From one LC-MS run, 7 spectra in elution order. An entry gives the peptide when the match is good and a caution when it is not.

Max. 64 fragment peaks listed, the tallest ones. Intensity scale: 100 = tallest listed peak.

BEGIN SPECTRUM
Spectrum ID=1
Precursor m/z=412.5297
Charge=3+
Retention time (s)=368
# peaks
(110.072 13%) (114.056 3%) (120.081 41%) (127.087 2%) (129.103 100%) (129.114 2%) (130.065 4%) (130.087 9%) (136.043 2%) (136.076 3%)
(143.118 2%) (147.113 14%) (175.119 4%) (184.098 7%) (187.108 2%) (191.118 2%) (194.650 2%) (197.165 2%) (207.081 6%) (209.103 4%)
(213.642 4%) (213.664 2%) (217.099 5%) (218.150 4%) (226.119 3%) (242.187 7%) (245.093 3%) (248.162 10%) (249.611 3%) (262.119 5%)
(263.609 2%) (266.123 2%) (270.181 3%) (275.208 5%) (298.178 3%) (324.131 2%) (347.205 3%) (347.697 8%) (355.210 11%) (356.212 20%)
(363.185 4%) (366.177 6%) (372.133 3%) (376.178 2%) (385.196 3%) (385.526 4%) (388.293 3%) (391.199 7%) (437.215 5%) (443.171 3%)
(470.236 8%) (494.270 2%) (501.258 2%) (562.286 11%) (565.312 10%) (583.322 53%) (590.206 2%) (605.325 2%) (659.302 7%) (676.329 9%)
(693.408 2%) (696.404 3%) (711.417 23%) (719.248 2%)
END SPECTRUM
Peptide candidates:
1. M[+31.9898]AHAM[+15.9949]EEIKK [40%]
Observed mass: 1234.567 Da
Annotated peaks:
  129.103 y1-H2O
  147.113 y1
  110.072 immonium H
  130.087 y1-NH3
  391.199 precursor-CH4SO^3+
  207.081 a2
  275.208 y2
  388.293 y3
  443.171 b4
  372.133 b3
  136.043 a1
  501.258 y8^2+
  590.206 b5
  719.248 b6
  194.650 y3^2+

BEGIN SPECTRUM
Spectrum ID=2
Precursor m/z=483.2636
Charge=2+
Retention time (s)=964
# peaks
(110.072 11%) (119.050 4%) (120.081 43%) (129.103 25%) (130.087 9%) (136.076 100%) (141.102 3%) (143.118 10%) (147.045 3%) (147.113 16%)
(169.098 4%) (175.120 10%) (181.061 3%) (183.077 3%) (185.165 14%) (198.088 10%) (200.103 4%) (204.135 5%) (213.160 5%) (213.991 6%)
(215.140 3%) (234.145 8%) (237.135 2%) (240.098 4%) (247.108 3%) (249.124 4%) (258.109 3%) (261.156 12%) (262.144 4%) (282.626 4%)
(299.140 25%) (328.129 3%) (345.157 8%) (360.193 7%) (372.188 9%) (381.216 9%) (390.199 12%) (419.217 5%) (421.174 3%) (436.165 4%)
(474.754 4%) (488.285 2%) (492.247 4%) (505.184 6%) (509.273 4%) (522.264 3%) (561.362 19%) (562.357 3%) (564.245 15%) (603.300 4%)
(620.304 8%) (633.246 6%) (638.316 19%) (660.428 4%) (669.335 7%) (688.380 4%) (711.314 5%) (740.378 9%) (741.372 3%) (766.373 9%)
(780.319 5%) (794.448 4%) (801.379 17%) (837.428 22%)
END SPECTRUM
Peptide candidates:
1. KPAFFAER [85%]
PTMs: none
Precursor error: -0.4 ppm
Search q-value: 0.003
Source protein: Annexin A4 isoform X1 (anxa4, A0AC58GJ28)
Observed mass: 964.513 Da
Annotated peaks:
  120.081 immonium F
  837.428 y7
  175.120 y1
  740.378 y6
  669.335 y5
  419.217 y7^2+
  474.754 precursor-NH3^2+
  522.264 y4

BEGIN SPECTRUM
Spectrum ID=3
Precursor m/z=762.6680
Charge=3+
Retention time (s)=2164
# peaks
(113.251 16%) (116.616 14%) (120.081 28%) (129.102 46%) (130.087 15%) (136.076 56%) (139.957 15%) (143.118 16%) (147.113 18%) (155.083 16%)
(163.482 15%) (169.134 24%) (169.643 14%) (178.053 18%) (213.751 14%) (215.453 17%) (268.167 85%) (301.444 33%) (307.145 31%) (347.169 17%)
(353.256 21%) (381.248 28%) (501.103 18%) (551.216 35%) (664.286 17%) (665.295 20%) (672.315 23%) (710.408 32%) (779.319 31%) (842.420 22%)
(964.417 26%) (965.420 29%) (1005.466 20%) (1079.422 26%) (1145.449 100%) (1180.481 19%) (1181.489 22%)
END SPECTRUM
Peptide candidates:
1. KMC[+57.0215]PLGPGYTTDGQDIDEC[+57.0215]K at M+1 [90%]
PTMs: carbamidomethylation on C3 and carbamidomethylation on C19
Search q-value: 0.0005
Source protein: Fibrillin-1 (fbn1, A0AC58HW06)
Observed mass: 2284.982 Da (M+1 peak)
Annotated peaks:
  268.167 internal-PLG
  136.076 immonium Y
  129.102 y1-H2O
  551.216 y4
  307.145 y2
  779.319 y6
  965.420 y8 13C
  1079.422 y9
  964.417 y8
  1181.489 y10 13C
  665.295 y5 13C
  1180.481 y10
  147.113 y1
  664.286 y5
  130.087 y1-NH3

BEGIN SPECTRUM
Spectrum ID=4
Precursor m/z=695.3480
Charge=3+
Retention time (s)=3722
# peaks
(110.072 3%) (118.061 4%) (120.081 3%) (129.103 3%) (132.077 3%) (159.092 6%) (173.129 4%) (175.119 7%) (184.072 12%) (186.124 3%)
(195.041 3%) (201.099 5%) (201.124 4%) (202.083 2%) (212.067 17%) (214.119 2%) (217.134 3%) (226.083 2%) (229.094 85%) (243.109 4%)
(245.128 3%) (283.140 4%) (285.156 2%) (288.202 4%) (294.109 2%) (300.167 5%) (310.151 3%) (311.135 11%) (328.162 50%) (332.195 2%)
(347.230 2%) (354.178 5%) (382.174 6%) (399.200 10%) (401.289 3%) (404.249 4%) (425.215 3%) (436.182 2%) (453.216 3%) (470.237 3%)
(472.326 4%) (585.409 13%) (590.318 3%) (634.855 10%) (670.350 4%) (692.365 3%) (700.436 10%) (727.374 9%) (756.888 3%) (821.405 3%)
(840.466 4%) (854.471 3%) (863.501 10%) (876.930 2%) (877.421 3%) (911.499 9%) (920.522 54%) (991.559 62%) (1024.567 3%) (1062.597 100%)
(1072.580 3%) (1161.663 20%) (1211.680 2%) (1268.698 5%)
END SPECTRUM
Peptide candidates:
1. ISNQEEDPFIAIHADSK[+57.0215]L [25%]
2. ISNQEEDPFIAIHAD[+57.0215]SKL [15%]
The site of the modification is ambiguous.
Observed mass: 2083.022 Da
Annotated peaks (first sequence):
  634.855 y11^2+
  727.374 y6
  911.499 y8
  1268.698 y11
  404.249 y3
  201.124 b2
  173.129 a2
  840.466 y7
  120.081 immonium F
  756.888 y13^2+
  110.072 immonium H
  425.215 b4-H2O
  692.365 y12^2+
  821.405 y14^2+
  590.318 y5
  1024.567 y9
  876.930 y15-NH3^2+

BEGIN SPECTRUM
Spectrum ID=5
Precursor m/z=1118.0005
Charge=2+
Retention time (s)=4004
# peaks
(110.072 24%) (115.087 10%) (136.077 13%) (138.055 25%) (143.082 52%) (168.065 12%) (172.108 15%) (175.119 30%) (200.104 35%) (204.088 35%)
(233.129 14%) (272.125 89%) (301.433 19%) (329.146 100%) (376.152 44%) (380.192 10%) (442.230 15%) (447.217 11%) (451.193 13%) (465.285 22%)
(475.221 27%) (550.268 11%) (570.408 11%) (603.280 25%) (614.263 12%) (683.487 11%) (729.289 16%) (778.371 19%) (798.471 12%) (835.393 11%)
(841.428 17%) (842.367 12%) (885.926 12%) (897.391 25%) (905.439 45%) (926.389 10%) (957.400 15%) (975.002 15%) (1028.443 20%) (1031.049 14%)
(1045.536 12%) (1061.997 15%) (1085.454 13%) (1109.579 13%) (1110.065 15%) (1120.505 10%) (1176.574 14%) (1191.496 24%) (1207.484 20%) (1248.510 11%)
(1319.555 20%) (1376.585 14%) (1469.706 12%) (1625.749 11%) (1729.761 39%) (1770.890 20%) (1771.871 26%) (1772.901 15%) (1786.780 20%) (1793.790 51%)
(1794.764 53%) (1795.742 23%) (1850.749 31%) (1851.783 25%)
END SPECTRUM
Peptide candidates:
1. [+57.0215]-AAEIPYDVQYADIDYM[+15.9949]ER [60%]
2. AAE[+57.0215]IPYDVQYADIDYM[+15.9949]ER [10%]
The site of the modification is ambiguous.
Observed mass: 2233.986 Da
Annotated peaks (first sequence):
  329.146 b3
  1793.790 y14
  376.152 internal-PYD
  200.104 b2
  175.119 y1
  475.221 internal-PYDV
  603.280 internal-PYDVQ
  897.391 y14^2+
  1191.496 y9
  1028.443 y8
  1319.555 y10
  778.371 y6-CH4SO
  729.289 y5
  957.400 y7
  442.230 b4
  172.108 a2
  1376.585 b12-NH3
  451.193 y3
  136.077 immonium Y
  614.263 y4
  842.367 y6

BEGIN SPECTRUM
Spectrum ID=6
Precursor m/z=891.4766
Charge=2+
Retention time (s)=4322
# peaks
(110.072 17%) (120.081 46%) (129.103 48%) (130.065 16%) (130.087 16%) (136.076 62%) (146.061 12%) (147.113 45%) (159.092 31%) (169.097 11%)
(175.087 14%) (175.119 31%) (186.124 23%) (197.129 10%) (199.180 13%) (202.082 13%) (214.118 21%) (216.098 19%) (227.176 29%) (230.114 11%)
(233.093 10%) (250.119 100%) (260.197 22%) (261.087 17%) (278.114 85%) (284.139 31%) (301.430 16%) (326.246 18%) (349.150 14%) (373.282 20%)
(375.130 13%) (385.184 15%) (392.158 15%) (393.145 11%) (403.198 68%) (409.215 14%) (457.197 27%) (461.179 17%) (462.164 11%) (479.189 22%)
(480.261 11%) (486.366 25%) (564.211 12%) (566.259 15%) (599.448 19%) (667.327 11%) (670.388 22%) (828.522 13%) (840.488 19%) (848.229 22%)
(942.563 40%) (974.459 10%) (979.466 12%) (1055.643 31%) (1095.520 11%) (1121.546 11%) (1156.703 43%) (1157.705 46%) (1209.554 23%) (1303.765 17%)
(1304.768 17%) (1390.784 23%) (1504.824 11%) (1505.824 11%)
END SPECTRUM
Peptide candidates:
1. NYNSFTINNDILLIK [99%]
PTMs: none
Precursor error: +1.5 ppm
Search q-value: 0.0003
Source protein: chymotrypsin (ctrb.1, Q7SX97)
Observed mass: 1780.939 Da
Annotated peaks:
  250.119 a2
  278.114 b2
  136.076 immonium Y
  129.103 y1-H2O
  120.081 immonium F
  1157.705 y10 13C
  147.113 y1
  1156.703 y10
  942.563 y8
  1055.643 y9
  227.176 internal-IL
  486.366 y4
  1390.784 y12
  260.197 y2
  479.189 b4
  373.282 y3
  599.448 y5
  461.179 b4-H2O
  1304.768 y11 13C
  261.087 b2-NH3
  1303.765 y11
  130.087 y1-NH3
  392.158 b3
  349.150 internal-NSF
  202.082 internal-NS
  828.522 y7
  375.130 b3-NH3
  199.180 internal-IL-CO
  462.164 b4-NH3

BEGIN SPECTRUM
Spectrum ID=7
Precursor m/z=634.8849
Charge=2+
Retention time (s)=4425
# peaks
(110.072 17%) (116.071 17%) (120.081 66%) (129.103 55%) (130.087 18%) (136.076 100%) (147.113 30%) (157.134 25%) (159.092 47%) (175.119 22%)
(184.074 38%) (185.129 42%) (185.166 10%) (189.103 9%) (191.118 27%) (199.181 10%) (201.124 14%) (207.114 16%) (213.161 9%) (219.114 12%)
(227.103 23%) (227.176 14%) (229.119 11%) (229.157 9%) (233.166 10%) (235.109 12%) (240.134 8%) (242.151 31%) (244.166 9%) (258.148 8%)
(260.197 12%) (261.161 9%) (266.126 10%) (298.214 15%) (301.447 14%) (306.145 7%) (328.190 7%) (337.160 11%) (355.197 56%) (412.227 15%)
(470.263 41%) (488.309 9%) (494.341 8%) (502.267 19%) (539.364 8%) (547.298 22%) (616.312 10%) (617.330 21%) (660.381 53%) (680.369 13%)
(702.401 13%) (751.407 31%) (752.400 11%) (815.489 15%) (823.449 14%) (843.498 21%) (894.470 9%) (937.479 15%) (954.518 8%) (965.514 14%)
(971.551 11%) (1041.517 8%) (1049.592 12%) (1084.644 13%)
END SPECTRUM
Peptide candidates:
1. ALLQLLFPEKP [99%]
PTMs: none
Precursor error: +1.0 ppm
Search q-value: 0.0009
Source protein: Slc38a3 protein (slc38a5b, Q6DG25)
Observed mass: 1267.755 Da
Annotated peaks:
  120.081 immonium F
  355.197 y3-H2O
  185.129 b2
  470.263 y4
  157.134 a2
  617.330 y5
  843.498 y7
  502.267 internal-FPEK
  116.071 y1
  298.214 b3
  1084.644 y9
  971.551 y8
  244.166 y2
  539.364 b5

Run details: Derived from Danio rerio. Label-free proteomics of the zebrafish gastrointestinal tract to identify proteins underlying sexual dimorphism in digestion, absorption and drug metabolism. Sample details: material: gastrointestinal tract. The digest was prepared with trypsin. Setup: Q Exactive HF, HCD.